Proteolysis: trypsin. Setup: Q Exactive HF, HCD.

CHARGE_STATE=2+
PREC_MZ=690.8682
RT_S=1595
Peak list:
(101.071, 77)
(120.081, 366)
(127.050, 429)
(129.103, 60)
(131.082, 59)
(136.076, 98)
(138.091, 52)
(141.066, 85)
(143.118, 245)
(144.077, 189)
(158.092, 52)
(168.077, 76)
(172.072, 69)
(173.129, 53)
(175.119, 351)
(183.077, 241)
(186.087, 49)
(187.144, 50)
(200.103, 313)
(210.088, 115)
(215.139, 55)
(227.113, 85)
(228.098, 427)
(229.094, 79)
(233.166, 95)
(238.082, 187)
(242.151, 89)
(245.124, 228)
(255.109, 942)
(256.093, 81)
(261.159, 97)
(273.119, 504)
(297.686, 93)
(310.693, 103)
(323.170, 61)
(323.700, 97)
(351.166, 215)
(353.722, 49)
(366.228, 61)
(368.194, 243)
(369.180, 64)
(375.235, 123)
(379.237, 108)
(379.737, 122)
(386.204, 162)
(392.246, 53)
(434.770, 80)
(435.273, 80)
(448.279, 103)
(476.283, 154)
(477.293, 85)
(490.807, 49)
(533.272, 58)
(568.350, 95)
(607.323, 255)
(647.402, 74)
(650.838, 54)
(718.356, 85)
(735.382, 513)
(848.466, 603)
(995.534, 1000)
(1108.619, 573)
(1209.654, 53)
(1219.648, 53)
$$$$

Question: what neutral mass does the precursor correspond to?
M = (m/z − 1.00728) × 2 = 1379.722 Da.

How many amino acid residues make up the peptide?
The peptide has 11 residues.

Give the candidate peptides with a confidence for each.
(cam)-NTLFLQMTSLR [strong]

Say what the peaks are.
[(175.12, "y1"), (375.24, "y3"), (476.28, "y4"), (607.32, "y5"), (735.38, "y6"), (368.19, "y6++"), (848.47, "y7"), (995.53, "y8"), (1108.62, "y9"), (172.07, "b1"), (273.12, "b2"), (386.20, "b3"), (533.27, "b4"), (158.09, "y1-NH3"), (718.36, "y6-NH3"), (255.11, "b2-H2O"), (256.09, "b2-NH3"), (369.18, "b3-NH3"), (144.08, "a1"), (245.12, "a2"), (187.14, "internal TL-CO"), (215.14, "internal TL"), (233.17, "internal LF-CO"), (242.15, "internal LQ"), (261.16, "internal LF"), (101.07, "imm. Q"), (120.08, "imm. F")]

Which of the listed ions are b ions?
b1, b2, b3 and b4.

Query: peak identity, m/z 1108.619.
The peak at m/z 1108.619 is assigned to y9, which represents the last 9 residues (LFLQMTSLR), charge 1+.

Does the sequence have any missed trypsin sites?
Count: 0.

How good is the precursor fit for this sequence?
Against the calculated m/z of 690.8688, the error is -0.9 ppm.